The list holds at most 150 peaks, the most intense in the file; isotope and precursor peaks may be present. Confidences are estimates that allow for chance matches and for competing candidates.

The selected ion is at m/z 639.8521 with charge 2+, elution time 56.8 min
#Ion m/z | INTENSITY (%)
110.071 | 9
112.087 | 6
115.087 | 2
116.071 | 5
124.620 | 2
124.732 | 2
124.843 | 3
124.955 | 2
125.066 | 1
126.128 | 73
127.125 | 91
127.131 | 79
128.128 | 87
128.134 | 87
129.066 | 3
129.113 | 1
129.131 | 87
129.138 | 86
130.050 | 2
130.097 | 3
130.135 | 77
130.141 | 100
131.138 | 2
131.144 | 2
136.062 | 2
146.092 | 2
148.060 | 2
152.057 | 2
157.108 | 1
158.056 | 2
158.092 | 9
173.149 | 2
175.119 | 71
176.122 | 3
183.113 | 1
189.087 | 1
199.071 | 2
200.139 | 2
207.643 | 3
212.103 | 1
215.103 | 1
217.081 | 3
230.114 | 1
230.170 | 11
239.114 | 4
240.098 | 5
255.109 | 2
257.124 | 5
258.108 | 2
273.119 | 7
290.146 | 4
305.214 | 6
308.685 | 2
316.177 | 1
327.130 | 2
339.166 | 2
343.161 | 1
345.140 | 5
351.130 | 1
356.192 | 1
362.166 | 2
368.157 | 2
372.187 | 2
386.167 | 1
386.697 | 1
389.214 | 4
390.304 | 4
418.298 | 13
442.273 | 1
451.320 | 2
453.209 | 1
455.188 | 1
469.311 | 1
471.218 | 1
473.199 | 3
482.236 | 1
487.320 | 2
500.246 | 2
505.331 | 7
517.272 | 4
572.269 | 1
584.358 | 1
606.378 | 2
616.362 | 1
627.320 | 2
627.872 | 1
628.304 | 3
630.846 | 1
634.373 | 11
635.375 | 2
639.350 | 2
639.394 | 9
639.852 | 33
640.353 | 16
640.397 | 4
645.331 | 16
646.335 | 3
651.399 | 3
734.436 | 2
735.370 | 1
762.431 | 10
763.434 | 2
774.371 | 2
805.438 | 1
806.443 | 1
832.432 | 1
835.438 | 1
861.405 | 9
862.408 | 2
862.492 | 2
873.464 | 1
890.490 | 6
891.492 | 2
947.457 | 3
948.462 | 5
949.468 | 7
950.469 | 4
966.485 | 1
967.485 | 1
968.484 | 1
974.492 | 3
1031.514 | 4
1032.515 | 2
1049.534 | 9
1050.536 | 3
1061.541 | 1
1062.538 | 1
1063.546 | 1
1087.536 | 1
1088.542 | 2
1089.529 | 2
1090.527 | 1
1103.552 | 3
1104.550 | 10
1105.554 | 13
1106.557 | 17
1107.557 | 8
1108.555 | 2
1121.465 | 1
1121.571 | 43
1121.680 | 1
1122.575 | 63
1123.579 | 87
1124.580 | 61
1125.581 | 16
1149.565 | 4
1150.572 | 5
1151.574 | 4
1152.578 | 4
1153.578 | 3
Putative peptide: (+304.21)-LSEQQVDR 99%
PTMs: a TMTpro tag on the N-terminus
Elemental formula: C47[13C]7H92N14[15N]2O19
Calculated mass: 1277.6900 Da
Precursor error: -0.3 ppm
Cleavages seen: 7 of 7
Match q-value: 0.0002
What each peak is:
| m/z | ion |
|---|---|
| 112.087 | imm(R-NH3) |
| 126.128 | reporter ion |
| 127.125 | reporter ion |
| 127.131 | reporter ion |
| 128.128 | reporter ion |
| 128.134 | reporter ion |
| 129.113 | imm(R) |
| 129.131 | reporter ion |
| 129.138 | reporter ion |
| 130.135 | reporter ion |
| 130.141 | reporter ion |
| 131.138 | reporter ion |
| 131.144 | reporter ion |
| 157.108 | y1-H2O |
| 158.092 | y1-NH3 |
| 175.119 | y1 |
| 176.122 | y1 M+1 |
| 273.119 | y2-NH3 |
| 290.146 | y2 |
| 305.214 | tag ion |
| 327.130 | int SEQ-H2O |
| 343.161 | int QVD |
| 345.140 | int SEQ |
| 356.192 | int QQV |
| 368.157 | int EQQ-H2O |
| 372.187 | y3-NH3 |
| 386.167 | int EQQ |
| 389.214 | y3 |
| 390.304 | a1 |
| 418.298 | b1 |
| 471.218 | int QQVD |
| 473.199 | int SEQQ |
| 487.320 | b2-H2O |
| 500.246 | y4-NH3 |
| 505.331 | b2 |
| 517.272 | y4 |
| 606.378 | a3 |
| 616.362 | b3-H2O |
| 627.320 | y5-H2O |
| 628.304 | y5-NH3 |
| 630.846 | prec-H2O++ |
| 634.373 | b3 |
| 635.375 | b3 M+1 |
| 639.852 | prec++ |
| 640.353 | prec++ M+1 |
| 645.331 | y5 |
| 646.335 | y5 M+1 |
| 734.436 | a4 |
| 762.431 | b4 |
| 763.434 | b4 M+1 |
| 774.371 | y6 |
| 861.405 | y7 |
| 862.408 | y7 M+1 |
| 862.492 | a5 |
| 873.464 | b5-NH3 |
| 890.490 | b5 |
| 891.492 | b5 M+1 |

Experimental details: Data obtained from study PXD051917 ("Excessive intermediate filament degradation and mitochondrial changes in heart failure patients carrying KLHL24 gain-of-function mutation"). Sample: Homo sapiens. The protease used was trypsin. Acquisition details: instrument Orbitrap Exploris 480, fragmentation HCD.